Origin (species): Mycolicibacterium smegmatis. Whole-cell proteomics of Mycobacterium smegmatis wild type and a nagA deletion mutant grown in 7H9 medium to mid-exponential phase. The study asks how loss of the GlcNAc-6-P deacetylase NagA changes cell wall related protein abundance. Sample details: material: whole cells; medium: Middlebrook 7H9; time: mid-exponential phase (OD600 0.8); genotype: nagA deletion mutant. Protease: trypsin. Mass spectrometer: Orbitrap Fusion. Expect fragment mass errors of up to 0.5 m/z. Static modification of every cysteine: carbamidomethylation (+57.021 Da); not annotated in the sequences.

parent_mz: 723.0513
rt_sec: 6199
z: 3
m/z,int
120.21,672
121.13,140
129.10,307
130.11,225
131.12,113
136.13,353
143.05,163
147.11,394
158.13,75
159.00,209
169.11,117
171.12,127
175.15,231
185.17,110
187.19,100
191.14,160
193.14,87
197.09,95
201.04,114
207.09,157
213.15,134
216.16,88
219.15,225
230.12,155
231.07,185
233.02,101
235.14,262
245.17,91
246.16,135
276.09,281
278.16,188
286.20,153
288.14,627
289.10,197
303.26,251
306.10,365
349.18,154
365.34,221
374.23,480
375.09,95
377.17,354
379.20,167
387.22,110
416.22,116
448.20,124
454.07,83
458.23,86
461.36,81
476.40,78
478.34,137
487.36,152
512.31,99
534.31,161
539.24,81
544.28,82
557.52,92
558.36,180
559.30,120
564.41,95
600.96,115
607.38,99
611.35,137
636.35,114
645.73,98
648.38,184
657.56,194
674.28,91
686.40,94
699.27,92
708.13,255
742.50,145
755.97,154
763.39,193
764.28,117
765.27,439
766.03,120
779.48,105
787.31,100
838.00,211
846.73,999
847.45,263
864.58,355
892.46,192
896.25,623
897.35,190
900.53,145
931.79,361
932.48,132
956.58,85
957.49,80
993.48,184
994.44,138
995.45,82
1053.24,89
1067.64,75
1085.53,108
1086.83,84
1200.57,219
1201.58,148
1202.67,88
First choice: ASFAVYNTLDEVDRLVAGVK 99%
Elemental formula: C97H155N25O31
Precursor mass error: -0.0 ppm
Intensity explained: 48%
Backbone bonds with an ion: 15 of 19
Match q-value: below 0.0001
Observed mass: 2166.132 Da
Residues whose order the peaks leave open: A1-S2, V12-D13, R14-V16
Identified fragments: 147.11 y1; 246.16 y2; 303.26 y3; 374.23 y4; 742.50 y7; 956.58 y9; 1085.53 y10; 1200.57 y11; 600.96 y11 2+; 657.56 y12 2+; 708.13 y13 2+; 765.27 y14 2+; 846.73 y15 2+; 896.25 y16 2+; 931.79 y17 2+; 159.00 b2; 306.10 b3; 377.17 b4; 476.40 b5; 129.10 y1-H2O; 286.20 y3-NH3; 1067.64 y10-H2O; 288.14 b3-H2O; 458.23 b5-H2O; 278.16 a3; 349.18 a4; 448.20 a5; 611.35 a6; 120.21 imm F; 136.13 imm Y; 375.09 y4 isotope; 1201.58 y11 isotope